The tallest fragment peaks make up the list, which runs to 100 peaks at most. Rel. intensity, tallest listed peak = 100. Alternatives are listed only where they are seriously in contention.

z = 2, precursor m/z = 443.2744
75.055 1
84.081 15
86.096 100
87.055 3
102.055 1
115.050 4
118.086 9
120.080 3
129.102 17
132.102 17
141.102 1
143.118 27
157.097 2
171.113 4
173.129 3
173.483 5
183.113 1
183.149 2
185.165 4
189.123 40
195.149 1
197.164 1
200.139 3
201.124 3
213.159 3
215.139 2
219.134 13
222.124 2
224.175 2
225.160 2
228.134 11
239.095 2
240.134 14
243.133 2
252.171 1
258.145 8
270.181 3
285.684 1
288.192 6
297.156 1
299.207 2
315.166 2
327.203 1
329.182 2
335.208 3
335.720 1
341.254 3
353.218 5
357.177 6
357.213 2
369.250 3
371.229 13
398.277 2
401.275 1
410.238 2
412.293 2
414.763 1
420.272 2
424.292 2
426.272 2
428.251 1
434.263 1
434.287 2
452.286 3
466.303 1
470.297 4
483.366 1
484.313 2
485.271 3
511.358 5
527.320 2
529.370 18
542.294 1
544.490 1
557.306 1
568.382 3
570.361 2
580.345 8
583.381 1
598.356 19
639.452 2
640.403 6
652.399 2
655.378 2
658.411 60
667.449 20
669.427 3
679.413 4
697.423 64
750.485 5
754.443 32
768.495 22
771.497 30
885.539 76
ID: GGIEKLVGI
Probability correct: 0.99
Modifications: none; Chemical formula: C40H72N10O12; Source protein: Catenin delta-2 (CTNND2, Q9UQB3); Residues: 985-993
Explained peaks: y1 at 132.102; y2 at 189.123; y3 at 288.192; y4 at 401.275; y5 at 529.370; y6 at 658.411; y7 at 771.497; y8²⁺ at 414.763; b2 at 115.050; b3 at 228.134; b4 at 357.177; b5 at 485.271; b6 at 598.356; b7 at 697.423; b8 at 754.443; y2-H2O at 171.113; y3-H2O at 270.181; y6-H2O at 640.403; b6-H2O at 580.345; b7-H2O at 679.413; a2 at 87.055; a3 at 200.139; a4 at 329.182; a6 at 570.361; a7 at 669.427; precursor-H2O²⁺ at 434.263; precursor at 885.539; int. VG-CO at 129.102; int. VG at 157.097; int. LV-CO at 185.165; int. LV at 213.159; int. IE-CO at 215.139; int. EK-H2O at 240.134; int. IE at 243.133; int. EK at 258.145; int. KLV at 341.254; int. IEK-H2O at 353.218; int. IEK at 371.229; int. KLVG at 398.277; int. GIEK at 428.251; int. EKLV at 470.297; int. IEKL at 484.313; K-NH3 immonium at 84.081; L/I immonium at 86.096; E immonium at 102.055

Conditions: Biological source: Homo sapiens. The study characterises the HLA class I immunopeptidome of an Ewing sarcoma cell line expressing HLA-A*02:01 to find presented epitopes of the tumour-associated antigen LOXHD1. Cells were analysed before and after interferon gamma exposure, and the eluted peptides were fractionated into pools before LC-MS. Conditions of this sample: run type: fraction series; strain: SK-N-MC expressing HLA-A*02:01; material: cells; health: Ewing sarcoma; treatment: untreated; extract: HLA class I peptides (bb7.2 immunoprecipitation); fraction: 4. The analysis was done without digesting the sample with a protease. Note that the instrument was Orbitrap Fusion.